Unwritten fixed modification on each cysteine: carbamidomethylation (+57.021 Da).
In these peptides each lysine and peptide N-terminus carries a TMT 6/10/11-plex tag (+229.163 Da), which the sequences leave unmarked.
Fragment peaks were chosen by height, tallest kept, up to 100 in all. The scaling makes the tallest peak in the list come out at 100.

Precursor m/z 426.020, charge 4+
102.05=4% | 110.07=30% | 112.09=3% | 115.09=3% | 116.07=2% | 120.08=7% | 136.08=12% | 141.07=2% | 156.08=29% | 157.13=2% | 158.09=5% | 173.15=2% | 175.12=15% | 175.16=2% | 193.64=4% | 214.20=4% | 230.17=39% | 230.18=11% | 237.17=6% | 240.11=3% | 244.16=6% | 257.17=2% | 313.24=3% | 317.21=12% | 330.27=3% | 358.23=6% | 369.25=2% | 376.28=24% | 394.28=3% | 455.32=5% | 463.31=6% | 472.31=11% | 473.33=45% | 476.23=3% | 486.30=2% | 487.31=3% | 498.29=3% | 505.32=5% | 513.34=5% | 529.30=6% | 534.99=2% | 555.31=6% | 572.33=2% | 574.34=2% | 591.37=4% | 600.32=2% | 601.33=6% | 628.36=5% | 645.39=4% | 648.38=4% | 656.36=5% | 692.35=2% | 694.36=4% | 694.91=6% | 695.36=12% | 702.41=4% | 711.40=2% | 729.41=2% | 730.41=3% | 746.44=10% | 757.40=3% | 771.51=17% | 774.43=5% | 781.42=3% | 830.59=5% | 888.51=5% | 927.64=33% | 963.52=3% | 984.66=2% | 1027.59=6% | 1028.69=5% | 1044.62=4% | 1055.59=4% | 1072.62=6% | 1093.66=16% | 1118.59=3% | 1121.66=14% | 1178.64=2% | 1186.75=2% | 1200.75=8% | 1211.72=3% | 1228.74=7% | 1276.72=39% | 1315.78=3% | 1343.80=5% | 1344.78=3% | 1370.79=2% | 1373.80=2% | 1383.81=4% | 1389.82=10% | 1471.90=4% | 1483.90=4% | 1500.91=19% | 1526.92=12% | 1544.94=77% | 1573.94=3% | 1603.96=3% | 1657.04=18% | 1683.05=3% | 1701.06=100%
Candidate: REGTTPKPK [99%]
Modifications: only the fixed ones
Formula: C67[13C]12H136N17[15N]3O20
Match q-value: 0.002
Protein match: Large ribosomal subunit protein eL37 (RPL37, P61927)
Peptide ends: one end was not made by the enzyme
Residues the ladder does not order: none
Fragment matches: 102.05 -> Imm-E, 112.09 -> Imm-R-NH3, 193.64 -> b1²⁺, 230.17 -> tag ion, 237.17 -> y2²⁺, 376.28 -> y1, 455.32 -> y2-H2O, 473.33 -> y2, 498.29 -> b2-NH3, 555.31 -> b3-NH3, 572.33 -> b3, 656.36 -> b4-NH3, 746.44 -> a5, 757.40 -> b5-NH3, 774.43 -> b5, 830.59 -> y3, 927.64 -> y4, 1028.69 -> y5, 1186.75 -> y7, 1200.75 -> a7, 1211.72 -> b7-NH3, 1228.74 -> b7, 1701.06 -> prec

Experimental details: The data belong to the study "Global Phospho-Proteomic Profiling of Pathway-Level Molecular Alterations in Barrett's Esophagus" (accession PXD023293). Source organism: Homo sapiens. The sample: material: esophageal biopsy; multiplexed: Barrett's esophagus, paired adjacent normal and non-Barrett's control biopsies. enzyme=trypsin. Run on Q Exactive HF-X. Processing: isotope clusters collapsed and converted to charge 1; other peaks left as measured.